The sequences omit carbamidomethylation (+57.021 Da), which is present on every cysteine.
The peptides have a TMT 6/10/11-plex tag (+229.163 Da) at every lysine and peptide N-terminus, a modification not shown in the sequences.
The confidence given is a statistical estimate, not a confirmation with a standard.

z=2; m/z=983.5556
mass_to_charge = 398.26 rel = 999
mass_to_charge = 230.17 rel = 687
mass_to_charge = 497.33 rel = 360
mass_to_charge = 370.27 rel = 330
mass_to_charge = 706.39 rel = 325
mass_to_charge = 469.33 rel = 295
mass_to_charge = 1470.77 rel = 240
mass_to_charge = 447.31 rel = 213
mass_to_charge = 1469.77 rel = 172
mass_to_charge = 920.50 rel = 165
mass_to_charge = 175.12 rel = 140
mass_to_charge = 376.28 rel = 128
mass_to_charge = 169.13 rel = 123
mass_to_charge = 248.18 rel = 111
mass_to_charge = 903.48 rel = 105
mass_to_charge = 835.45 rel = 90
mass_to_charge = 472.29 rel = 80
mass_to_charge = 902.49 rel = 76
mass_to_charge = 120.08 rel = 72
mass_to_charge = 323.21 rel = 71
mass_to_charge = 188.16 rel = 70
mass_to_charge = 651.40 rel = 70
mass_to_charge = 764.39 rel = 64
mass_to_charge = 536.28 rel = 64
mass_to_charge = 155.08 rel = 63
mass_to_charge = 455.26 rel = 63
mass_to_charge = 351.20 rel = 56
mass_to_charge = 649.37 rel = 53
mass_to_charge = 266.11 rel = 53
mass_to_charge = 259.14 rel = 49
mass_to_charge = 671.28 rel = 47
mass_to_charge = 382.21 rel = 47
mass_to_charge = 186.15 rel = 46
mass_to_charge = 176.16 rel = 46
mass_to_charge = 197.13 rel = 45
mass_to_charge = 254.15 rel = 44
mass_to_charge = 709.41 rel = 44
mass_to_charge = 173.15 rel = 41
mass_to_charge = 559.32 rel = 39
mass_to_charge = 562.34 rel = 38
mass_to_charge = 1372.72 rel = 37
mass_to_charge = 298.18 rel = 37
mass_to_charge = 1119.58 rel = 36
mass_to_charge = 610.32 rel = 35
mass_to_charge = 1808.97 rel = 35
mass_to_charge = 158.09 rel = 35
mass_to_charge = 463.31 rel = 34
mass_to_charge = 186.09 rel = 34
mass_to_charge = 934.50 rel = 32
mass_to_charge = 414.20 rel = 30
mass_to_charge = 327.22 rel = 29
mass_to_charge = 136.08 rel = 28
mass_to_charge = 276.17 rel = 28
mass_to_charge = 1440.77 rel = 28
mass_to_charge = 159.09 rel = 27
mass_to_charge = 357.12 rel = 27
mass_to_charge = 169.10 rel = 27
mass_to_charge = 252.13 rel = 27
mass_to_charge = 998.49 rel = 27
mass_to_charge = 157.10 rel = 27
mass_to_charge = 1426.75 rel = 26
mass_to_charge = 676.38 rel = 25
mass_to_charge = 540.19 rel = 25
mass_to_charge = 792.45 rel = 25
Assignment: PAVPGPVGQLDFSPVTR - 0.99
Modified residues: only the fixed ones; Calculated monoisotopic mass: 1965.0887 Da; Precursor mass error: +4.1 ppm; Matched intensity: 73%; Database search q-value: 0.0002; Protein match: Ankyrin-2 (Ank2, Q8C8R3); Protein positions: 3200-3216; Taxon: Mus musculus; Neutral mass: 1965.097 Da; Residues the ladder does not order: P6-V7, G8-Q9, L10-D11, P14-V15
Peak labels:
  120.08 imm(F)
  155.08 internal PG
  157.10 internal VG
  158.09 y1-NH3
  169.13 internal VP-CO
  175.12 y1
  186.09 internal GQ
  197.13 internal VP
  230.17 whole tag
  252.13 internal PGP
  254.15 internal VPG
  259.14 y2-NH3
  276.17 y2
  298.18 internal PVT
  327.22 b1
  351.20 internal VPGP
  370.27 a2
  382.21 internal PVGQ
  398.26 b2
  414.20 internal GQLD
  455.26 y4-NH3
  469.33 a3
  472.29 y4
  497.33 b3
  536.28 internal PGPVGQ
  559.32 y5
  610.32 internal PVGQLD
  651.40 b5
  706.39 y6
  934.50 y8
  1119.58 y10
  1372.72 y13
  1469.77 y14
  1470.77 y14 13C

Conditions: The material is from Mus musculus. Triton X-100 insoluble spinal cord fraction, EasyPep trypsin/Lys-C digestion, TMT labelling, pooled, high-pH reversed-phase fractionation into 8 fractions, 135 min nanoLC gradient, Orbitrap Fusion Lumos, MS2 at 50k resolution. The sample: material: spinal cord, Triton X-100 insoluble fraction; extract: 0.5% Triton X-100 insoluble fraction. The peptides result from digestion with trypsin. Spectra were acquired on Orbitrap Fusion Lumos.